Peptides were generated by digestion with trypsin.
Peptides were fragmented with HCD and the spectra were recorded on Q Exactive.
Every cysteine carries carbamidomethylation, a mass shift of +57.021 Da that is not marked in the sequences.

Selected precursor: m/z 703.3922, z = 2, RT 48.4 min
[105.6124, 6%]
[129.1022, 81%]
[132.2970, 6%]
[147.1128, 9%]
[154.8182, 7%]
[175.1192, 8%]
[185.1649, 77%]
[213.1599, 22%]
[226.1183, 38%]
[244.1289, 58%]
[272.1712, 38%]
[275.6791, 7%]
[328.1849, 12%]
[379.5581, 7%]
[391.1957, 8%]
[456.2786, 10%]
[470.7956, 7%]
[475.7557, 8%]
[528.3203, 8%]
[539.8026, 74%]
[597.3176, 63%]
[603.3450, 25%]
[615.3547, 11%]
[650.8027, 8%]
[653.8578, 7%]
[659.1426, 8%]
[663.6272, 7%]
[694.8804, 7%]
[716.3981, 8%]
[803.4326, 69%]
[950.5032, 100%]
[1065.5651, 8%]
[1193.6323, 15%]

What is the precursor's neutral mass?
1404.770 Da, calculated as (m/z − 1.00728) × 2.

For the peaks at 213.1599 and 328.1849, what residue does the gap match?
Subtraction gives 115.0250, which matches the residue mass of aspartate (D) (115.0269).

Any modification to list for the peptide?
No, none to report.

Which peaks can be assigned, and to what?
  175.1192 y1
  272.1712 y2
  528.3203 y4
  615.3547 y5
  716.3981 y6
  803.4326 y7
  950.5032 y8
  475.7557 y8++
  539.8026 y9++
  1193.6323 y10
  597.3176 y10++
  653.8578 y11++
  213.1599 b2
  328.1849 b3
  456.2786 b4
  603.3450 b5
  185.1649 a2
  694.8804 prec-NH3++
  244.1289 internal-DK
  391.1957 internal-DKF

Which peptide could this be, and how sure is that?
VIDKFSTSQKPR
ID confidence: 0.99

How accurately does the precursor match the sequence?
Calculation gives m/z 703.3935, hence an error of -1.9 ppm.

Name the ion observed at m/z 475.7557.
The peak at m/z 475.7557 belongs to y8++, i.e. the last 8 residues (FSTSQKPR), charge 2+.

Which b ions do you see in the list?
b2, b3, b4 and b5.

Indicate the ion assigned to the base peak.
m/z 950.5032: y8, the last 8 residues (FSTSQKPR), charge 1+.